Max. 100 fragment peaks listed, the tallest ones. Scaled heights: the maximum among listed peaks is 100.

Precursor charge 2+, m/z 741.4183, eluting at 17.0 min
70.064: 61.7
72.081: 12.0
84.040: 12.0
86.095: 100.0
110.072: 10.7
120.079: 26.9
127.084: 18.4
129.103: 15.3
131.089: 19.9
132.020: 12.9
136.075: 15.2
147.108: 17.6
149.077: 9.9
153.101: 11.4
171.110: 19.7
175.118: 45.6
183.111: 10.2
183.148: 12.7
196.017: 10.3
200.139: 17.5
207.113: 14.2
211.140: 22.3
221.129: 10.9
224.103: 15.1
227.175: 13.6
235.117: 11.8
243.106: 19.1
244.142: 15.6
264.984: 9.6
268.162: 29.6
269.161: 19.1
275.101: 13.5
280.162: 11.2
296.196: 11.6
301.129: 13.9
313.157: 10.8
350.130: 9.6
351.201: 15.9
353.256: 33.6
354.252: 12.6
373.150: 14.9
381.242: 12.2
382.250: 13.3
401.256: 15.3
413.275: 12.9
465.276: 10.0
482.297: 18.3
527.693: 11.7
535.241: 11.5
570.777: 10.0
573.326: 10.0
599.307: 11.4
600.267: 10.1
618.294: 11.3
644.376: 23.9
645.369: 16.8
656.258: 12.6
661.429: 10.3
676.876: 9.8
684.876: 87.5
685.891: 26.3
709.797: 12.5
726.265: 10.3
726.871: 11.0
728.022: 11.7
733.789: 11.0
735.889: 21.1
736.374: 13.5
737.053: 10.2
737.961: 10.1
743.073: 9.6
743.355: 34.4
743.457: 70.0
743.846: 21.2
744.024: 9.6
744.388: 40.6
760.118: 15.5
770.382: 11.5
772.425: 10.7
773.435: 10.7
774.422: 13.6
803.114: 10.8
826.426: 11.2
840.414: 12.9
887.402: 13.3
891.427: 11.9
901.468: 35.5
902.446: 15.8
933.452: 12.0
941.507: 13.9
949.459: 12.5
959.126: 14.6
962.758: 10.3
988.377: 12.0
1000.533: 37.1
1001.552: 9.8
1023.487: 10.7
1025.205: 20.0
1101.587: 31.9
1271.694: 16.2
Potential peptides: {"IPGLTVEQAEAVVR": "99%"}
Formula: C65H112N18O21; Theoretical neutral mass: 1480.8249 Da; Precursor mass error: -2.0 ppm; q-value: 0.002
Peak assignments: [(70.06, "imm(P)"), (72.08, "imm(V)"), (86.10, "imm(L/I)"), (175.12, "y1"), (183.15, "a2"), (211.14, "b2"), (268.16, "b3"), (381.24, "b4"), (482.30, "b5"), (573.33, "y5"), (644.38, "y6"), (684.88, "y13²⁺"), (772.43, "y7"), (773.44, "y7 iso1"), (901.47, "y8"), (1000.53, "y9"), (1101.59, "y10"), (1271.69, "y12")]

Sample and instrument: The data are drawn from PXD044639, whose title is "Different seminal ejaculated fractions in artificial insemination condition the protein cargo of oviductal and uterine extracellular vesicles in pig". This sample is of Sus scrofa domesticus origin. Sows were inseminated with one of three cumulative boar ejaculate fractions (F1 sperm-rich fraction; F2 F1 plus intermediate fraction; F3 F2 plus post-sperm-rich fraction) or left non-inseminated as controls, with five sows per group. Six days later, extracellular vesicles were isolated from oviductal and uterine flushings and their protein cargo was profiled. These runs appear to be oviductal samples, with the four groups coded A–D. Sample conditions: strain: Large White x Landrace crossbred sows; time: day 6 after onset of estrus or insemination; method: Agilent 6550 Q-TOF, reversed-phase C18, positive ESI, auto MS/MS. The peptides result from digestion with trypsin. Tandem mass spectra were obtained by CID.